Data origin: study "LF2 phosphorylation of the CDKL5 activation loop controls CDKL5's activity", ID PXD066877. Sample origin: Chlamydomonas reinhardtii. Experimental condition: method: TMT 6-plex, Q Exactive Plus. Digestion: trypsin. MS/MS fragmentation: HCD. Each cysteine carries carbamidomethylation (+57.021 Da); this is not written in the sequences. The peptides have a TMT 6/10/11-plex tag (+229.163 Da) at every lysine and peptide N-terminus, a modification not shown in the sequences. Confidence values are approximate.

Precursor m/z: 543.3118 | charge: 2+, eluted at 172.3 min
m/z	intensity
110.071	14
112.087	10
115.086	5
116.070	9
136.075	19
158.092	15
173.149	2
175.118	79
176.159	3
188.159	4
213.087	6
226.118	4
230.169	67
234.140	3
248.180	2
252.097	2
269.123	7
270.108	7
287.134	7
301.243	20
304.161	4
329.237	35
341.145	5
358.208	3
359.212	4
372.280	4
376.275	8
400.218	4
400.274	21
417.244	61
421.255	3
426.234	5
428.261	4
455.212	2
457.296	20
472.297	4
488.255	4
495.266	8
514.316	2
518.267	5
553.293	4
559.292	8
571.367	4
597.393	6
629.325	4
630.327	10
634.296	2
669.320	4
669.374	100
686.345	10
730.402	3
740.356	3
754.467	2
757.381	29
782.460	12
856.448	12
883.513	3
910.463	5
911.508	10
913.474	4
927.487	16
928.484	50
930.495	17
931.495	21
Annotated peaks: 175.118 (y1 +R), 304.161 (y2 +E), 417.244 (y3 +I), 629.325 (y5 +PD), 686.345 (y6 +G), 757.381 (y7 +A), 329.237 (b1 +V), 400.274 (b2 +A), 457.296 (b3 +G), 669.374 (b5 +PD), 782.460 (b6 +I), 911.508 (b7 +E), 158.092 (y1-17), 287.134 (y2-17), 400.218 (y3-17), 669.320 (y6-17), 740.356 (y7-17), 301.243 (a1), 372.280 (a2), 754.467 (a6), 213.087 (int. PD), 226.118 (int. AGP), 270.108 (int. GPD), 341.145 (int. AGPD), 455.212 (int. PDIE), 112.087 (imm(R-17)), 230.169 (intact tag)
Shortlist:
1. VAGPDIER	confident, 99%
Formula: C44[13C]4H81N12[15N]O15
Error: +1.0 ppm
Intensity explained: 66%
Cleavages seen: 6 of 7
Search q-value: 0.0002
Observed mass: 1084.609 Da
Order not shown by the fragments: P4-D5